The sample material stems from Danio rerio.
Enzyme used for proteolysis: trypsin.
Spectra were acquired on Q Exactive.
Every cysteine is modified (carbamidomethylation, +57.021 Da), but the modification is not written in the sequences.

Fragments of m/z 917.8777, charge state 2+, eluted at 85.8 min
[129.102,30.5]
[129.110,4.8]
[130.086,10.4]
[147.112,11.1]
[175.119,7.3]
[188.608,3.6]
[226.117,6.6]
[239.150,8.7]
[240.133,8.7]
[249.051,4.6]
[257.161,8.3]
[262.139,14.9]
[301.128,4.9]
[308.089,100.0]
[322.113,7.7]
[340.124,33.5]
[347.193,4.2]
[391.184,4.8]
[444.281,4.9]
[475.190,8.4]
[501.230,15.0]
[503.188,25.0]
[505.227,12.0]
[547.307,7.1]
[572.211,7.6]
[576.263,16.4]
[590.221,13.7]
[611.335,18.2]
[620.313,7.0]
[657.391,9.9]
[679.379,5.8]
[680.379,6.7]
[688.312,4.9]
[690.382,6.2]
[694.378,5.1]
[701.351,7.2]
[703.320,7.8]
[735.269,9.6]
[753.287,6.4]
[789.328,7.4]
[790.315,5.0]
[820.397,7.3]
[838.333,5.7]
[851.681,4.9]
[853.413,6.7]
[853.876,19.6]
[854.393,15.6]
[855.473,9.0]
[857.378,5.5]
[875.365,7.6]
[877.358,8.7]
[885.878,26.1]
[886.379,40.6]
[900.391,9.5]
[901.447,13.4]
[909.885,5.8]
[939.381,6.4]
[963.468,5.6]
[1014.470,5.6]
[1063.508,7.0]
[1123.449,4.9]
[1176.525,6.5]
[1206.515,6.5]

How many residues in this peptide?
Number of residues: 15.

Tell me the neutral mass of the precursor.
1833.741 Da, from (m/z − 1.00728) × 2.

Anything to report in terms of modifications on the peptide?
Yes, record oxidation on M6 and oxidation on M9.

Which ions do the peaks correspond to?
129.102  y1-H2O
130.086  y1-NH3
147.112  y1
239.150  b2-H2O
240.133  b2-NH3
257.161  b2
262.139  y2
391.184  y3
501.230  b4
505.227  y4
576.263  y5
838.333  y7
885.878  prec-CH4SO++
886.379  prec-CH4SO++ iso1
939.381  y8

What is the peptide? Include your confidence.
KQEDFM(ox)TTM(ox)DANEDK, probability 99%

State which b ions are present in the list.
b2 and b4.

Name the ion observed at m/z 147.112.
The m/z 147.112 peak is y1, meaning the last residue (K), charge 1+.